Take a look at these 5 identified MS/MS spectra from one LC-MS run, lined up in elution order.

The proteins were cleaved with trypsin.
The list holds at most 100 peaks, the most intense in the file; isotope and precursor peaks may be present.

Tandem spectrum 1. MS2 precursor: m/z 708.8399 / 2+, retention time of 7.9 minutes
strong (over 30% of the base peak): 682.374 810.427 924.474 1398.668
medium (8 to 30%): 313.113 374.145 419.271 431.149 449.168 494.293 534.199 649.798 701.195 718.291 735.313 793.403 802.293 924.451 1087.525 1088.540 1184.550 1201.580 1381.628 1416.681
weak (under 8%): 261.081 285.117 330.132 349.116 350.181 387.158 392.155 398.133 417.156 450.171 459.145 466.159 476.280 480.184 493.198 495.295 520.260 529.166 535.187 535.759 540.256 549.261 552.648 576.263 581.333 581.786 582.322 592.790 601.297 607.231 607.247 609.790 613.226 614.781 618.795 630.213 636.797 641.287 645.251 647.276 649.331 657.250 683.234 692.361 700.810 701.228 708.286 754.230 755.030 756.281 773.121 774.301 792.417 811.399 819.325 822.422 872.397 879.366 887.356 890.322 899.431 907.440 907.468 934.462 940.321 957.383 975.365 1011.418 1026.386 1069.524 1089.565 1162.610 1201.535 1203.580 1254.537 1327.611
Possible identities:
#1 TNNYNQTSSFLK (99%)
Modified residues: none
From protein: AP2 domain transcription factor, putative (PBANKA_0909600, A0A509APM3)
Explained peaks:
494.293,y4
581.333,y5
682.374,y6
810.427,y7
924.474,y8
1087.525,y9
1201.580,y10
601.297,y10++
493.198,b4
607.247,b5
735.313,b6
476.280,y4-H2O
792.417,y7-H2O
793.403,y7-NH3
907.440,y8-NH3
1069.524,y9-H2O
535.759,y9-NH3++
1184.550,y10-NH3
592.790,y10-NH3++
649.798,y11-NH3++
313.113,b3-NH3
718.291,b6-NH3
819.325,b7-NH3
392.155,internal NNY

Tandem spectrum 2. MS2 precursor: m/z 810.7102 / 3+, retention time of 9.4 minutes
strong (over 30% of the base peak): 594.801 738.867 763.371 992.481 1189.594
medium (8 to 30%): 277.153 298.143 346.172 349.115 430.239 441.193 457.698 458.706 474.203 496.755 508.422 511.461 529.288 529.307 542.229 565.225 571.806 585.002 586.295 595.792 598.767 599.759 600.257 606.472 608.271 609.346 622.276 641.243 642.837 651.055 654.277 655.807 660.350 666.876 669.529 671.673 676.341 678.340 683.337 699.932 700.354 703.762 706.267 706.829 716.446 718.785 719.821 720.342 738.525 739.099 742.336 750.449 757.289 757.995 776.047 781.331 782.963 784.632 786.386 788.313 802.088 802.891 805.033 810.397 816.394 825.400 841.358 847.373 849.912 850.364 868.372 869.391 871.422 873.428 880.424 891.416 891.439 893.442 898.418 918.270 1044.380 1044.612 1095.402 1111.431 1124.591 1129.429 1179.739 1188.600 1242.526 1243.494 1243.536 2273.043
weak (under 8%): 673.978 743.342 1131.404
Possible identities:
#1 LSDSSYQSM(+15.99)NIPVTQSM(+15.99)VPSAR (90%)
Modified residues: oxidation on M9 and oxidation on M17
Explained peaks:
430.239,y4
529.307,y5
676.341,y6
763.371,y7
891.439,y8
992.481,y9
1188.600,y11
594.801,y11++
825.400,y15++
781.331,b7
868.372,b8
1129.429,b10
1242.526,b11
873.428,y8-H2O
586.295,y11-NH3++
642.837,y12-NH3++
816.394,y15-H2O++
880.424,y16-H2O++
298.143,b3-H2O
850.364,b8-H2O
1111.431,b10-H2O
805.033,parent-NH3+++
349.115,internal SM(+15.99)N
1189.594,y11 iso1
1243.536,b11 iso1

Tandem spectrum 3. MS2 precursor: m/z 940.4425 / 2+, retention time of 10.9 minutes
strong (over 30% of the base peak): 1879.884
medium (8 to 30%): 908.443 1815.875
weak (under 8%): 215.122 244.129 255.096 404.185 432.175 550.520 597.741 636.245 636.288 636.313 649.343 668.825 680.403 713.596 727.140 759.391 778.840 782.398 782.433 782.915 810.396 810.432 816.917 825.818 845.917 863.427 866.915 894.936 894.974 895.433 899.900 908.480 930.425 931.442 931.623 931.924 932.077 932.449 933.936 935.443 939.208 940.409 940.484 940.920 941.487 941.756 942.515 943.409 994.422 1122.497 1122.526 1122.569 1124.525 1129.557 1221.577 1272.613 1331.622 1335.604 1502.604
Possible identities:
#1 (+42.01)-M(+15.99)ELLNVKNEDNM(+15.99)SLR (90%)
Modified residues: acetylation on the N-terminus, oxidation on M1 and oxidation on M12
From protein: Uncharacterized protein (PBK173_000413900, A0A0Y9ZVT2)
Explained peaks:
636.313,y5
994.422,y8
1122.526,y9
1221.577,y10
1335.604,y11
845.917,y14++
432.175,b3
1129.557,b9
930.425,y8-CH4SO
255.096,b2-CH4SO
404.185,a3
908.443,parent-CH4SO++
931.442,parent-H2O++
931.924,parent-NH3++
1879.884,parent

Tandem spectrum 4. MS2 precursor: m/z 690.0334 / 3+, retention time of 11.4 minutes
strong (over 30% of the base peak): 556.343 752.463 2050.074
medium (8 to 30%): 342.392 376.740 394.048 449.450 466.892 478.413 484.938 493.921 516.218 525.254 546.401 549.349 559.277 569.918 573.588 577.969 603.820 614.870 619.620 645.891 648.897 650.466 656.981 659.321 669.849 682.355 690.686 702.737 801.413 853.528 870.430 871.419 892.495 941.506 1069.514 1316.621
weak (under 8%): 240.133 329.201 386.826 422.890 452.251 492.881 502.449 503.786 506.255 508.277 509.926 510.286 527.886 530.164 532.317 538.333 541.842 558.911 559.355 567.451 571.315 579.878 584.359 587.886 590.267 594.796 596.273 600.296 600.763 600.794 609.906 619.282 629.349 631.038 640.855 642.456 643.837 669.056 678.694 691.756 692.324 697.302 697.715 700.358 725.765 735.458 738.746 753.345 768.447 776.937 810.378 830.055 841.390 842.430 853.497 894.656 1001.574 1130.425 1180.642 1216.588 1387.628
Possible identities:
#1 ADVETPKEPTFTPVPIQAK (90%)
Modified residues: none
Explained peaks:
556.343,y5
752.463,y7
376.740,y7++
853.528,y8
776.937,y14++
941.506,y17++
516.218,b5
870.430,b8
1316.621,b12
452.251,internal PKEP
700.358,internal PKEPTF

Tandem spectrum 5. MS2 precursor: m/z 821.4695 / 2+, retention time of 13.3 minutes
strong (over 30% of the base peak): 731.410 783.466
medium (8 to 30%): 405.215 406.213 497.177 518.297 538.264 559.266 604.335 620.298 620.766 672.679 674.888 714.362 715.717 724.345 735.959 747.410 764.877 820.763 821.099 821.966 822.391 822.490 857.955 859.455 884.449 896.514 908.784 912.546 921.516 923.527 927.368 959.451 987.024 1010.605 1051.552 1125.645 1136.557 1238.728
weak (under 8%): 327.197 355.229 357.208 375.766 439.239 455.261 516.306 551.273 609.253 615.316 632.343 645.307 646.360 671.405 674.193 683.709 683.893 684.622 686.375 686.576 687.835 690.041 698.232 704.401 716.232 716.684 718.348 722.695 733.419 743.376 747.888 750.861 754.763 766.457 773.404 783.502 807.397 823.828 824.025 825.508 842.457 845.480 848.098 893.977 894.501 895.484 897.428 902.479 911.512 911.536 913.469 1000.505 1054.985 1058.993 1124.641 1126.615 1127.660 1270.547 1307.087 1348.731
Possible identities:
#1 YLQLNVQPAVGQALK (90%)
Modified residues: none
Explained peaks:
516.306,y5
783.466,y8
911.536,y9
1010.605,y10
1124.641,y11
405.215,b3
518.297,b4
632.343,b5
731.410,b6
859.455,b7
1126.615,b10
766.457,y8-NH3
894.501,y9-NH3
1348.731,y13-NH3
674.888,y13-NH3++
615.316,b5-NH3
842.457,b7-NH3
455.261,internal QLNV